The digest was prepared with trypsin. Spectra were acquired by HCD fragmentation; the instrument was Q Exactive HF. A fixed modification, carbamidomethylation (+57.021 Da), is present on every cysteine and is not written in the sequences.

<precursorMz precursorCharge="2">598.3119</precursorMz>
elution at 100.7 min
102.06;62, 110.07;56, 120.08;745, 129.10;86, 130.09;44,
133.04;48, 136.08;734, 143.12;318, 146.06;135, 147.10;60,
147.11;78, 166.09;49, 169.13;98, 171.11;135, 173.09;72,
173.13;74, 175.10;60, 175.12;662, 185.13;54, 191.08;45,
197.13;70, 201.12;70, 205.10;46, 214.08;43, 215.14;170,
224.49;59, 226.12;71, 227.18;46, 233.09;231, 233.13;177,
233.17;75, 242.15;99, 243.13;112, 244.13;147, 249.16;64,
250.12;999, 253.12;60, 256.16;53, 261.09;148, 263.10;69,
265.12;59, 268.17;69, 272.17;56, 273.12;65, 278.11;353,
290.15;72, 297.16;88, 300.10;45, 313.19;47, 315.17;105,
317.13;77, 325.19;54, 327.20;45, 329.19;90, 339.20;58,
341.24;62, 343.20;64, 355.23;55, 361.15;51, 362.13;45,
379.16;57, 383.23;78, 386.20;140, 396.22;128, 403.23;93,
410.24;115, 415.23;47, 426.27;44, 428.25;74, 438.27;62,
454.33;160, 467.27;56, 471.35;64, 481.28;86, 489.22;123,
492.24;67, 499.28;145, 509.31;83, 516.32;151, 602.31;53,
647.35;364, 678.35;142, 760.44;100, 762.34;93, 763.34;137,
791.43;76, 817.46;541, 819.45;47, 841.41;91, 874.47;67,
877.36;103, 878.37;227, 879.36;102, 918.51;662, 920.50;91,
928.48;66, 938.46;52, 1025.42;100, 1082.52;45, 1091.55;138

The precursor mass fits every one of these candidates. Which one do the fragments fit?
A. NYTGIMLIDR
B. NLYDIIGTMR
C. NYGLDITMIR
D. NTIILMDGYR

A, NYTGIMLIDR.

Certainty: 99%
Marked peaks: 136.08 immonium Y, 175.12 y1, 227.18 int(LI), 250.12 a2, 261.09 b2-NH3, 265.12 int(YT), 273.12 y2-NH3, 278.11 b2, 290.15 y2, 361.15 b3-H2O, 379.16 b3, 386.20 y3-NH3, 403.23 y3, 499.28 y4-NH3, 516.32 y4, 647.35 y5, 760.44 y6, 817.46 y7, 918.51 y8
Likely interfering peptide: GLFDCICGPR (2+), giving 171.11 b2, 272.17 y2, 329.19 y3, 489.22 y4, 602.31 y5, 762.34 y6